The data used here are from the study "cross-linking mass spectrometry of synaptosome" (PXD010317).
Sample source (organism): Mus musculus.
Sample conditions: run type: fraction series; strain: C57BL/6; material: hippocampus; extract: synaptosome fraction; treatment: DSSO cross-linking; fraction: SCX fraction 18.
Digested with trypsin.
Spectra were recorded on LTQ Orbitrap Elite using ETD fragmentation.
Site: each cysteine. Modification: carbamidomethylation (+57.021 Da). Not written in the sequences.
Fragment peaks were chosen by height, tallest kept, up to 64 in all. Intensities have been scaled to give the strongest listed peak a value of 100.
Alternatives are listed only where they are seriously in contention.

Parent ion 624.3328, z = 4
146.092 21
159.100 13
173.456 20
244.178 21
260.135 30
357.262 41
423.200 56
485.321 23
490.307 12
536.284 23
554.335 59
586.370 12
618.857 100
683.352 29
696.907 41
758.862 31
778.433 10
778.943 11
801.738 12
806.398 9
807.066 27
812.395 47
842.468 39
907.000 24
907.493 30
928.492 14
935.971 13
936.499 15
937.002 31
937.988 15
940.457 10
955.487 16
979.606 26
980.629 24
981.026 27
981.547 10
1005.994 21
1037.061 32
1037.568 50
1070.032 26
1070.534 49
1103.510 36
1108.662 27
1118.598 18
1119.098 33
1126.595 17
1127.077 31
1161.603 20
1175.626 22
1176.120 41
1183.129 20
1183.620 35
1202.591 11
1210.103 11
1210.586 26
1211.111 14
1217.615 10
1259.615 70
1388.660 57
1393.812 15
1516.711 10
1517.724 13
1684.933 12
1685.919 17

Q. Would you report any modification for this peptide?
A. No modifications to list.

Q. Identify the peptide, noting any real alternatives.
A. QNYLFEQYREQKPPATQLLK - very high

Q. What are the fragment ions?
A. 146.092 (c_1), 244.178 (z_2), 260.135 (c_2), 357.262 (z_3), 423.200 (c_3), 485.321 (z_4), 490.307 (z_9^2+), 536.284 (c_4), 554.335 (z_10^2+), 586.370 (z_5), 618.857 (z_11^2+), 683.352 (c_5), 696.907 (z_12^2+), 758.862 (c_11^2+), 778.433 (z_13^2+), 812.395 (c_6), 842.468 (z_14^2+), 907.000 (z_15^2+), 907.493 (z_15^2+ 13C), 940.457 (c_7), 955.487 (c_15^2+), 979.606 (z_9), 1005.994 (c_16^2+), 1037.061 (z_17^2+), 1037.568 (z_17^2+ 13C), 1070.032 (c_17^2+), 1070.534 (c_17^2+ 13C), 1103.510 (c_8), 1118.598 (z_18^2+), 1119.098 (z_18^2+ 13C), 1175.626 (z_19^2+), 1176.120 (z_19^2+ 13C), 1183.129 (c_19^2+), 1183.620 (c_19^2+ 13C), 1259.615 (c_9), 1388.660 (c_10), 1393.812 (z_12+H), 1516.711 (c_11), 1517.724 (c_11 13C), 1684.933 (z_14+H)

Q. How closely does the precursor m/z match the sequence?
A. The computed m/z is 624.3327; the error is therefore +0.2 ppm.

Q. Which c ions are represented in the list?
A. c1, c2, c3, c4, c5, c6, c7, c8, c9, c10, c11, c15, c16, c17 and c19.